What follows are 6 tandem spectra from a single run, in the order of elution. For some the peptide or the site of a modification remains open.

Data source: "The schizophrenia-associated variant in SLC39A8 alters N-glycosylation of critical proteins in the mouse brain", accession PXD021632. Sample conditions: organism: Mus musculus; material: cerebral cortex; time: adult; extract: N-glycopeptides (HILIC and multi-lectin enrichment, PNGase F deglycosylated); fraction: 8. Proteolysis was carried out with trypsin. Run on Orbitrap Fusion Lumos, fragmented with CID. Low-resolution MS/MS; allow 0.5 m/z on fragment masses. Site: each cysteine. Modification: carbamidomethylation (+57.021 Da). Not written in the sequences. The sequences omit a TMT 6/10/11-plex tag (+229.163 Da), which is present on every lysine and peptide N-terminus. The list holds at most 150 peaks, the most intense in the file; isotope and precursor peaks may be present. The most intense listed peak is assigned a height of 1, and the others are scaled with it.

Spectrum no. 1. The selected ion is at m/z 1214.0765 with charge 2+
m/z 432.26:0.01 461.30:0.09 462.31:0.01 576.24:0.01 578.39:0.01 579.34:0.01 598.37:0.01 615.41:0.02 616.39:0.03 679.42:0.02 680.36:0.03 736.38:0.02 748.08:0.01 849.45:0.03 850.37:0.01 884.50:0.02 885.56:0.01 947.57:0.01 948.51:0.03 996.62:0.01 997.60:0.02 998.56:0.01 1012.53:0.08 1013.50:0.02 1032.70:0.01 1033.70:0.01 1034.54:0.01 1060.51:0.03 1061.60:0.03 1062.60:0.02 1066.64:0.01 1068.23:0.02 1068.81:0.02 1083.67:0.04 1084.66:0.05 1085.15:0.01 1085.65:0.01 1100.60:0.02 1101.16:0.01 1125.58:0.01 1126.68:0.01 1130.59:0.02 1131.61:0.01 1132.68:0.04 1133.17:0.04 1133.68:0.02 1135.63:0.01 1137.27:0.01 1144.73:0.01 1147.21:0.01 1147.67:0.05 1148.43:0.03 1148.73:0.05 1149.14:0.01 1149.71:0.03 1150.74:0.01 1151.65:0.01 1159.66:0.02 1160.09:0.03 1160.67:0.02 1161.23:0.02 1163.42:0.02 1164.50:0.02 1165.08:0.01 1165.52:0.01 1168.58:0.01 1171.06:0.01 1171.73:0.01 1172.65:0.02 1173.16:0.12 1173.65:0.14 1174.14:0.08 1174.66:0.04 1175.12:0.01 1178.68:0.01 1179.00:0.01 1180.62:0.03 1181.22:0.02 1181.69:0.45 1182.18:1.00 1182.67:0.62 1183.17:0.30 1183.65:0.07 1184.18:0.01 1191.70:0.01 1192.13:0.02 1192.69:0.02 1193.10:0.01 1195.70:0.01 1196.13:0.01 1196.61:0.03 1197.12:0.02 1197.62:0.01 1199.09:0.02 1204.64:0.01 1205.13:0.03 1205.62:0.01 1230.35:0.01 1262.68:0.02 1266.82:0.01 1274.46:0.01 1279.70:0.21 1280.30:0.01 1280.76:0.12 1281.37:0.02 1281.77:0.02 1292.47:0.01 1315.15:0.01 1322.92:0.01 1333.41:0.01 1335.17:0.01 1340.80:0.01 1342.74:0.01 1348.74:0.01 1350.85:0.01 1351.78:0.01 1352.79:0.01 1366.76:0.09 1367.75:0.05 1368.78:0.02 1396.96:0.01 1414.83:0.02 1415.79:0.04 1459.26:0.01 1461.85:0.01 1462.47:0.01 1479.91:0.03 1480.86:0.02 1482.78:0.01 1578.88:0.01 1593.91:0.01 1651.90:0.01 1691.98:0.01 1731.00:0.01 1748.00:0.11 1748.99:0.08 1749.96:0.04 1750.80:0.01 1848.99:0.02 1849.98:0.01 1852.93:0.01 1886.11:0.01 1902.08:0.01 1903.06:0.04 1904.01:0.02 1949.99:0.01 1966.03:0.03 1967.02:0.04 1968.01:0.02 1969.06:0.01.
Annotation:
ion	m/z
y4	461.30
y6 +CN[Deamidated]	736.38
y7 +L	849.45
y8 +Y	1012.53
y10 +GI	1182.67
y11 +P	1279.70
y12 +S	1366.76
y13 +L	1479.91
y16 +PGN	1748.00
b4	680.36
b7 +PGN	948.51
b8 +L	1061.60
b12	1415.79
b16	1967.02
b9-18	1130.59
precursor-18^2+	1205.13
y4 isotope	462.31
y7 isotope	850.37
y8 isotope	1013.50
b8 isotope	1062.60
y12 isotope	1367.75
y13 isotope	1480.86
y16 isotope	1748.99
b16 isotope	1968.01
Sequence: N[Deamidated]SM[Oxidation]TPGNLSPGIYLCN[Deamidated]ATNR
Match probability: 0.55
Other contenders: N[Deamidated]SM[Oxidation]TPGNLSPGIYLCNATN[Deamidated]R (0.15); NSM[Oxidation]TPGN[Deamidated]LSPGIYLCN[Deamidated]ATNR (0.15); NSM[Oxidation]TPGN[Deamidated]LSPGIYLCNATN[Deamidated]R (0.05)
Same sequence; the site is what is uncertain.
Precursor neutral mass: 2426.138 Da

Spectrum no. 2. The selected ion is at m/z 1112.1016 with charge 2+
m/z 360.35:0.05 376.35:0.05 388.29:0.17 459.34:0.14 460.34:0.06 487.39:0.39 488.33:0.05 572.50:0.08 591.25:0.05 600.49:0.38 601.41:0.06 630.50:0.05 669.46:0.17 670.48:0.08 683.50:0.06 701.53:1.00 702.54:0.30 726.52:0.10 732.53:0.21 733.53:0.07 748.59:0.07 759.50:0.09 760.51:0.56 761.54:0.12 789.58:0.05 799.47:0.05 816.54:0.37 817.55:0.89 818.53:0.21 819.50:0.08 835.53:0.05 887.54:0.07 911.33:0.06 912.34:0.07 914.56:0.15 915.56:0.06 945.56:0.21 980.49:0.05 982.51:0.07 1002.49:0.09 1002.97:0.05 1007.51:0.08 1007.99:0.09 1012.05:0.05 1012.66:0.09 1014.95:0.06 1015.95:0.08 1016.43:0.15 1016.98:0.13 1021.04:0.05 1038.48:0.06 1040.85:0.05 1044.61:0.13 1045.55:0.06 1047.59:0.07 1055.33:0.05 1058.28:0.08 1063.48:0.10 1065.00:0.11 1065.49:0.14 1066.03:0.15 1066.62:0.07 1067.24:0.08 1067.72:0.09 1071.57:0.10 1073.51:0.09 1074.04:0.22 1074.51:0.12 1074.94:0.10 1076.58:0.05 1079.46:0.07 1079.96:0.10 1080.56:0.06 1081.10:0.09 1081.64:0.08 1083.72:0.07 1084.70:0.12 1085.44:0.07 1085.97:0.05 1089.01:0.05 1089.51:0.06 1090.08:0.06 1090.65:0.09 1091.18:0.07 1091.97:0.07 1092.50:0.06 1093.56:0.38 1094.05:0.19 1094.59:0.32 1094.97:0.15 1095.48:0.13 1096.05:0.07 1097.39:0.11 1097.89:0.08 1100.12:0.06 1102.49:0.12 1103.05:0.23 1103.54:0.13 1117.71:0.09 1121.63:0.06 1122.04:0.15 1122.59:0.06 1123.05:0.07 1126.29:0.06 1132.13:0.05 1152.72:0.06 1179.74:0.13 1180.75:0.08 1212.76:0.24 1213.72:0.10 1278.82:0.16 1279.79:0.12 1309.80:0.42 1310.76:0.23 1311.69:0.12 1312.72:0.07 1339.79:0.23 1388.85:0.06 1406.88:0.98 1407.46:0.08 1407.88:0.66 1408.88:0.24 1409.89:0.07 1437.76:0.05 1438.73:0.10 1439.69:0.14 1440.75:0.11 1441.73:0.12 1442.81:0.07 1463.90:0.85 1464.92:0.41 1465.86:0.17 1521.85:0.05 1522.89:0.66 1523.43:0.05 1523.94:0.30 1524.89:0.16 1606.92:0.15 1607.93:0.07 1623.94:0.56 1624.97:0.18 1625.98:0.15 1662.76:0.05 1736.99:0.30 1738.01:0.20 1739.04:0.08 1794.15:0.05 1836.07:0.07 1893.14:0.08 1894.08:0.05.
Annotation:
ion	m/z
y6	630.50
y7 +A	701.53
y8 +N[Deamidated]	816.54
y9 +E	945.56
y10 +V	1044.61
y12 +PA	1212.76
y13 +P	1309.80
y14 +P	1406.88
y15 +G	1463.90
y16 +C	1623.94
y17 +L	1736.99
y18 +V	1836.07
b2 +GT	388.29
b3 +V	487.39
b4 +L	600.49
b5 +C	760.51
b6 +G	817.55
b7 +P	914.56
b10 +PPA	1179.74
b11 +V	1278.82
b13 +EN[Deamidated]	1522.89
b16 +ASL	1794.15
b17 +V	1893.14
y7-18	683.50
y14-18	1388.85
y16-17	1606.92
b9-18	1090.65
a2	360.35
a3	459.34
a4	572.50
a6	789.58
a5 or y15^2+	732.53
precursor-18^2+	1103.05
b3 isotope	488.33
b4 isotope	601.41
y7 isotope	702.54
b5 isotope	761.54
b6 isotope	818.53
b7 isotope	915.56
y10 isotope	1045.55
b10 isotope	1180.75
y12 isotope	1213.72
b11 isotope	1279.79
y13 isotope	1310.76
y15 isotope	1464.92
y16-17 isotope	1607.93
y16 isotope	1624.97
y17 isotope	1738.01
b17 isotope	1894.08
Sequence: GTVLCGPPPAVEN[Deamidated]ASLVGVR
Match probability: 0.98
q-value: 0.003
Precursor neutral mass: 2222.189 Da

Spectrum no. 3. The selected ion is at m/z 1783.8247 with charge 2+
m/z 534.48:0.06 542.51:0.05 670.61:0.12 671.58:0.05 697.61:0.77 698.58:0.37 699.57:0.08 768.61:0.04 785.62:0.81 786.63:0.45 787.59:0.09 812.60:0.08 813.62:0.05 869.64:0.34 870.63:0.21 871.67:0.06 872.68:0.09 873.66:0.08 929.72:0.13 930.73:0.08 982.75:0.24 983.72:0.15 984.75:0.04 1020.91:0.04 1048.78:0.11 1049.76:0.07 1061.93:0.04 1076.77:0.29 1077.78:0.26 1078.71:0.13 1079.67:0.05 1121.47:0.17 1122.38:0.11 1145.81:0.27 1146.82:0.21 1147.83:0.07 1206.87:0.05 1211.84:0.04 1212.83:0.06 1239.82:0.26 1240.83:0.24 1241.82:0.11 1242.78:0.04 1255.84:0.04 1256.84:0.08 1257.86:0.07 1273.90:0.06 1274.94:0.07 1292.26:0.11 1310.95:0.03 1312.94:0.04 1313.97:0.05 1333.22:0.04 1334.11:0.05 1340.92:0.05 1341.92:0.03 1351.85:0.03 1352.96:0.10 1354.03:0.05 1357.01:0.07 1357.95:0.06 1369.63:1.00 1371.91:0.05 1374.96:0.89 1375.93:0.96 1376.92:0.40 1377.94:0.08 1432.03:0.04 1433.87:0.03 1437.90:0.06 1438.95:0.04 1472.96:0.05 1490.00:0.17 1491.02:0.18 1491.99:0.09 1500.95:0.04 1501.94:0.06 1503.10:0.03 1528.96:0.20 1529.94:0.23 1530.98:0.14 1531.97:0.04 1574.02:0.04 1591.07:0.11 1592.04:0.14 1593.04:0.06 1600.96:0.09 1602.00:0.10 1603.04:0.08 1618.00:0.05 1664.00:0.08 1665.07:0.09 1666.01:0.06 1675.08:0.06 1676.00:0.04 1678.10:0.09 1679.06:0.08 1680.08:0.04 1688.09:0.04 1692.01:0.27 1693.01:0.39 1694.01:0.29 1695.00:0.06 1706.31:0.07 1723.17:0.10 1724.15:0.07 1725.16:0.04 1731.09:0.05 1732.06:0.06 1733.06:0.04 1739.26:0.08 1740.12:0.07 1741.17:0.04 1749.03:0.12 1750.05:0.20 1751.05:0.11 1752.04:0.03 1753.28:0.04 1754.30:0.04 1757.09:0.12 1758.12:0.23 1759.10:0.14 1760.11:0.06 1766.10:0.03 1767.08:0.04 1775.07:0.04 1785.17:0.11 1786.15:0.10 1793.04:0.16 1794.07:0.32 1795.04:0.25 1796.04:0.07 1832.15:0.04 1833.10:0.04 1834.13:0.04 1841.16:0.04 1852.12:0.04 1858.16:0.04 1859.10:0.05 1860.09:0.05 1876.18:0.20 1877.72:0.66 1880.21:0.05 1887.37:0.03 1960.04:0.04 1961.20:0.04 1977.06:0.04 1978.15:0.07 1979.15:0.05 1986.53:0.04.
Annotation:
ion	m/z
y3 +SAK	534.48
y4 +Y	697.61
y5 +N[Deamidated]	812.60
y6 +G	869.64
y7 +L	982.75
y8 +Y	1145.81
y9 +Q	1273.90
y10 +T	1374.96
y11 +D	1490.00
y12 +T	1591.07
y13 +S	1678.10
y15 +TP	1876.18
b3 +LQA	542.51
b4 +Q	670.61
b5 +D	785.62
b6 +S	872.68
b7 +G	929.72
b8 +F	1076.77
b9 +Y	1239.82
b11 +EC	1528.96
b12 +Y	1692.01
b13 +T	1793.04
b15 +PS	1977.06
y9-18	1255.84
y9-17	1256.84
y11-17	1472.96
y12-17	1574.02
y14-18	1757.09
y15-18	1858.16
y15-17	1859.10
b5-17	768.61
b10-17	1351.85
b15-17	1960.04
a8	1048.78
a9	1211.84
a10	1340.92
a11	1500.95
a12	1664.00
b4 isotope	671.58
y4 isotope	698.58
b5 isotope	786.63
y5 isotope	813.62
y6 isotope	870.63
b7 isotope	930.73
y7 isotope	983.72
b8 isotope	1077.78
y8 isotope	1146.82
b9 isotope	1240.83
y9-17 isotope	1257.86
y10 isotope	1375.93
y11 isotope	1491.02
b11 isotope	1529.94
y13 isotope	1679.06
y15-17 isotope	1860.09
b15-17 isotope	1961.20
Sequence: LQAQDSGFYECYTPSTDTQYLGN[Deamidated]YSAK
Match probability: 0.98
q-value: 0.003
Precursor neutral mass: 3565.635 Da

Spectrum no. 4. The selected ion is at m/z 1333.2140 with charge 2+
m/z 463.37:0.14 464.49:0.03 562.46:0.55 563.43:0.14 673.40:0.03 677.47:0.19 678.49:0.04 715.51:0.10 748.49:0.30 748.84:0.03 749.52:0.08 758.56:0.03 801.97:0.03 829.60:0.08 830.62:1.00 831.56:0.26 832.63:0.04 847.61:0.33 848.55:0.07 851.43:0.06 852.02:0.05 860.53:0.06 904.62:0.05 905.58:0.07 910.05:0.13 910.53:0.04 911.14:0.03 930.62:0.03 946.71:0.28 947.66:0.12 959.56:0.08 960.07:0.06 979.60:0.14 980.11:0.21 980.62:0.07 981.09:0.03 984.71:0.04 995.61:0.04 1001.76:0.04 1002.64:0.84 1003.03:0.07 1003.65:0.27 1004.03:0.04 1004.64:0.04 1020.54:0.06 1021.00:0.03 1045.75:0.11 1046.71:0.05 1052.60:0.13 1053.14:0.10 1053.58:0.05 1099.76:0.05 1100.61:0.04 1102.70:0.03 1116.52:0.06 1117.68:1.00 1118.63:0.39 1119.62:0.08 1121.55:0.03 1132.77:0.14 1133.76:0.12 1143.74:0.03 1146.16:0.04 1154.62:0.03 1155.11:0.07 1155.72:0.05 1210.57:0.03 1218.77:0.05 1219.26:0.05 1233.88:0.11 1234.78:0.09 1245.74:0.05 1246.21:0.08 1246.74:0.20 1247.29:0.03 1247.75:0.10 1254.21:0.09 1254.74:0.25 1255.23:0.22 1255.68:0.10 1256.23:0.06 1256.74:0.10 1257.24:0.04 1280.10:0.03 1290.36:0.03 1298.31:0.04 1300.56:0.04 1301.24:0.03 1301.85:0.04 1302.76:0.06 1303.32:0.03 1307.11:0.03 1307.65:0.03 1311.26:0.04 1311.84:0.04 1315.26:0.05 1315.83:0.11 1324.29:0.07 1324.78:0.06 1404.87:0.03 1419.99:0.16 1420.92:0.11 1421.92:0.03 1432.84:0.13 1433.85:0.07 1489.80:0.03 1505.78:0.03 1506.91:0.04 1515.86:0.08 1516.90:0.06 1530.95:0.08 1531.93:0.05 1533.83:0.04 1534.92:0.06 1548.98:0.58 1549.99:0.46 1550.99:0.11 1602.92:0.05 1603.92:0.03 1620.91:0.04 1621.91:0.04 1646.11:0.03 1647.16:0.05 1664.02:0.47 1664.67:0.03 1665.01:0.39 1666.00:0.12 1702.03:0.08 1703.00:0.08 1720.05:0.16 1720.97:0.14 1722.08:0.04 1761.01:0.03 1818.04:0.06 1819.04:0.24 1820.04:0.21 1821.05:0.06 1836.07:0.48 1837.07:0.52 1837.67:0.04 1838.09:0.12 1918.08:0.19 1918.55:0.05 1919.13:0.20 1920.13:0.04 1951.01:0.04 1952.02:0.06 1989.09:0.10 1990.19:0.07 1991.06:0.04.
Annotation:
ion	m/z
y2 +SK	463.37
y3 +V	562.46
y4 +N[Deamidated]	677.47
y5 +A	748.49
y6 +V	847.61
y7 +V	946.71
y8 +V	1045.75
y9 +S	1132.77
y10 +T	1233.88
y11 +W	1419.99
y12 +E	1548.98
y13 +D	1664.02
y15 +GD	1836.07
y16 +D	1951.01
b2 +QK	715.51
b3 +D	830.62
b5 +GD	1002.64
b6 +D	1117.68
b7 +E	1246.74
b8 +W	1432.84
b9 +T	1533.83
b10 +S	1620.91
b11 +V	1720.05
b12 +V	1819.04
b13 +V	1918.08
b14 +A	1989.09
b15^2+ +N[Deamidated]	1052.60
y6-18	829.60
y12-18	1530.95
y14-18	1761.01
y15-18	1818.04
b5-18	984.71
b6-18	1099.76
b9-18	1515.86
b10-18	1602.92
b11-18	1702.03
a7	1218.77
a8	1404.87
y2 isotope	464.49
y3 isotope	563.43
y4 isotope	678.49
b3 isotope	831.56
y6 isotope	848.55
y7 isotope	947.66
y8 isotope	1046.71
b6 isotope	1118.63
y9 isotope	1133.76
y10 isotope	1234.78
y11 isotope	1420.92
b8 isotope	1433.85
y12 isotope	1549.99
b10 isotope	1621.91
b11-18 isotope	1703.00
b11 isotope	1720.97
b12 isotope	1820.04
y15 isotope	1837.07
y16 isotope	1952.02
b14 isotope	1990.19
Sequence: QKDGDDEWTSVVVAN[Deamidated]VSK
Match probability: 0.98
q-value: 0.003
Precursor neutral mass: 2664.413 Da

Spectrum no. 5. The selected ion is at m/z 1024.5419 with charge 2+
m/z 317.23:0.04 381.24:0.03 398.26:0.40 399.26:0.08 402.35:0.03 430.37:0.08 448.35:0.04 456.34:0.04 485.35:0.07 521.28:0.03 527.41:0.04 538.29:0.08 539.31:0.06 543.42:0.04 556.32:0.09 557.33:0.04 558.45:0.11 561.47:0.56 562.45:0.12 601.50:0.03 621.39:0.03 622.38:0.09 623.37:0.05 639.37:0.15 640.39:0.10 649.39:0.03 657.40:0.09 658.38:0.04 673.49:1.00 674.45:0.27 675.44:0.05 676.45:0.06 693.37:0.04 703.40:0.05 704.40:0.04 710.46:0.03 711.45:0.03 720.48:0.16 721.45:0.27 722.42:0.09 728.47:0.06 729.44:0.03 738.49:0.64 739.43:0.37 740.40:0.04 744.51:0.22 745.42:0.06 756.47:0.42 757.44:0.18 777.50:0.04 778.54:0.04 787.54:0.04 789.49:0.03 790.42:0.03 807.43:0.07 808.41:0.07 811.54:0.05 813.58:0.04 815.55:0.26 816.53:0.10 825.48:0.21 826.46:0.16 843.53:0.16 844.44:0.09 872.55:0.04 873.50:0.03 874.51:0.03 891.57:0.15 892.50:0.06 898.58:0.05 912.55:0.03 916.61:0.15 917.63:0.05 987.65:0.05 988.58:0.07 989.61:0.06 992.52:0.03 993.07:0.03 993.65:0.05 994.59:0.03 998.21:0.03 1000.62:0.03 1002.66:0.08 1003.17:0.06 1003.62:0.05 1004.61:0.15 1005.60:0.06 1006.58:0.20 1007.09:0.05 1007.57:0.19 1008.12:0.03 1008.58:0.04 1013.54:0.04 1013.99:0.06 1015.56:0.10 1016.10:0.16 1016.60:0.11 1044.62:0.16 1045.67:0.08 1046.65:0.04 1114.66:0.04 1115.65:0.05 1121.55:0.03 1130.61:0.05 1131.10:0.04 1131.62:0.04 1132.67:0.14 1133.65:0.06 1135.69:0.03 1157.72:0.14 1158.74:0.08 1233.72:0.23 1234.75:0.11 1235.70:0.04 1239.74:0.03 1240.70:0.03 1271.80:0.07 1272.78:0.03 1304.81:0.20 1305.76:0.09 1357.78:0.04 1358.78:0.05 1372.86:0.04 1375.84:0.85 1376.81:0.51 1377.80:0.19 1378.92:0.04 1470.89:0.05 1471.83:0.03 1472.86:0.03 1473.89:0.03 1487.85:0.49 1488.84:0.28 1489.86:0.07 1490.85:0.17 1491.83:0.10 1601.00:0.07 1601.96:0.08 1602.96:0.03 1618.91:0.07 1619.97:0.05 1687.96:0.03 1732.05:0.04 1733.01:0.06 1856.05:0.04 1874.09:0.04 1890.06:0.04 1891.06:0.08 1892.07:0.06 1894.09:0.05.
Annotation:
ion	m/z
y4	448.35
y5 +L	561.47
y6 +N[Deamidated]	676.45
y7 +T	777.50
y8 +N	891.57
y9 +L	1004.61
y10 +Q	1132.67
y11 +T	1233.72
y12 +A	1304.81
y13 +A	1375.84
y14 +D	1490.85
y15 +Q	1618.91
y16 +L	1732.05
b1 +S	317.23
b3 +LQ	558.45
b4 +D	673.49
b5 +A	744.51
b6 +A	815.55
b7 +T	916.61
b8 +Q	1044.62
b9 +L	1157.72
b10 +N	1271.80
b11 +T	1372.86
b12 +N[Deamidated]	1487.85
b14 +LS	1687.96
b16 +SV	1874.09
y5-18	543.42
y8-17	874.51
y9-17	987.65
y10-18	1114.66
y10-17	1115.65
y13-18	1357.78
y13-17	1358.78
y14-17	1473.89
y15-17	1601.96
b7-18	898.58
b12-17	1470.89
b16-18	1856.05
a2	402.35
a6	787.54
precursor-18^2+	1015.56
y5 isotope	562.45
b4 isotope	674.45
b5 isotope	745.42
b6 isotope	816.53
y8 isotope	892.50
b7 isotope	917.63
y9 isotope	1005.60
b8 isotope	1045.67
y10 isotope	1133.65
b9 isotope	1158.74
y11 isotope	1234.75
b10 isotope	1272.78
y12 isotope	1305.76
y13 isotope	1376.81
b12-17 isotope	1471.83
b12 isotope	1488.84
y14 isotope	1491.83
y15-17 isotope	1602.96
y15 isotope	1619.97
Sequence: SLQDAATQLNTN[Deamidated]LSSVR
Match probability: 0.99
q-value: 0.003
Precursor neutral mass: 2047.069 Da

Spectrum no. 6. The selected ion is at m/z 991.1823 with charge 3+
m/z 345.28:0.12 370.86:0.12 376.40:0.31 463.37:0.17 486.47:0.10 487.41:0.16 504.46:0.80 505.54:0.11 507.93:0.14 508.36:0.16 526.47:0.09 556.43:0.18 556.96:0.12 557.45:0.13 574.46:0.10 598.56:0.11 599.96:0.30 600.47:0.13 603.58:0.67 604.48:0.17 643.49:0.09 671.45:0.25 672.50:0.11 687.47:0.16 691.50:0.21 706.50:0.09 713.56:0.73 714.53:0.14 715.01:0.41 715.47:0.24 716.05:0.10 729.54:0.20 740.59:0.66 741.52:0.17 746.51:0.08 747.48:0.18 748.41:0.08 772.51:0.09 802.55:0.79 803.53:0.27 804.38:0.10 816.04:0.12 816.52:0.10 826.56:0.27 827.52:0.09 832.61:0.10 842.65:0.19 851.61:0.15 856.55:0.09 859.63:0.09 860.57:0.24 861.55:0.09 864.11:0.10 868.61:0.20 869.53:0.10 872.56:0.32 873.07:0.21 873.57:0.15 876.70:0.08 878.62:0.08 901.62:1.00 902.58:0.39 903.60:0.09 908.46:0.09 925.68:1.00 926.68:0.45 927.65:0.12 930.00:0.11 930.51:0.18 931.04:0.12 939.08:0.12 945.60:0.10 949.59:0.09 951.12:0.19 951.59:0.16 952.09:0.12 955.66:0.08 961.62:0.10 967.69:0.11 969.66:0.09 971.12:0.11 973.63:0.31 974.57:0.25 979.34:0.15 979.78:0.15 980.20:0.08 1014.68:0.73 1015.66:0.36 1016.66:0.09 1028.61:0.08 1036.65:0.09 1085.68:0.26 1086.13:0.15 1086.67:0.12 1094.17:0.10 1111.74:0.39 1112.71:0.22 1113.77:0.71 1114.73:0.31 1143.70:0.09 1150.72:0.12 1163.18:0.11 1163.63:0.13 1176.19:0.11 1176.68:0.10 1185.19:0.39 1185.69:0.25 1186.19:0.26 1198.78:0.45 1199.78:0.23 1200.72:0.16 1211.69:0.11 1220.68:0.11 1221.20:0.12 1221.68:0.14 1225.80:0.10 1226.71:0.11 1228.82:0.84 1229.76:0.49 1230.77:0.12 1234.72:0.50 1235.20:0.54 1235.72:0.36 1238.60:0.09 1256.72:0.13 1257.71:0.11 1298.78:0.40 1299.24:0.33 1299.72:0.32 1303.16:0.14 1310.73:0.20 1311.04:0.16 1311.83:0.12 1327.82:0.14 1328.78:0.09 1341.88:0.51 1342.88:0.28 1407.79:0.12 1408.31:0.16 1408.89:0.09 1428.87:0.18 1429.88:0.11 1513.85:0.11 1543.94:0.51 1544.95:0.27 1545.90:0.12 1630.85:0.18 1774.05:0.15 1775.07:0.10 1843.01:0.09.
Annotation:
ion	m/z
y1 +K	376.40
y2 +Q	504.46
y3 +V	603.58
y4 +H	740.59
y5 +Q	868.61
y6 +G	925.68
y7 +W	1111.74
y8 +S	1198.78
y8^2+	599.96
y9 +E	1327.82
y12 +SDT	1630.85
y12^2+	816.04
y13^2+ +I	872.56
y14^2+ +N[Deamidated]	930.00
y15^2+ +V	979.78
y17^2+ +VI	1085.68
y20^2+ +NLD	1256.72
b3 +TEN	574.46
b4 +L	687.47
b5 +D	802.55
b6 +V	901.62
b7 +I	1014.68
b8 +V	1113.77
b9 +N[Deamidated]	1228.82
b10 +I	1341.88
b11^2+ +S	715.01
b14 +DTE	1774.05
b15^2+ +S	931.04
b19^2+	1185.19
b20^2+ +V	1234.72
b21^2+ +Q	1298.78
y2-18	486.47
y2-17	487.41
y5-17	851.61
b15-18	1843.01
b3-18 or y7^2+	556.43
y11^2+ or b12^2+	772.51
y10 or b11	1428.87
y11 or b12	1543.94
y2 isotope	505.54
y3 isotope	604.48
y4 isotope	741.52
b5 isotope	803.53
y5 isotope	869.53
b6 isotope	902.58
y6 isotope	926.68
b7 isotope	1015.66
y7 isotope	1112.71
b8 isotope	1114.73
b9 isotope	1229.76
y9 isotope	1328.78
b10 isotope	1342.88
b14 isotope	1775.07
Sequence: TENLDVIVN[Deamidated]ISDTESWGQHVQK
Match probability: 0.95
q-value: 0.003
Precursor neutral mass: 2970.525 Da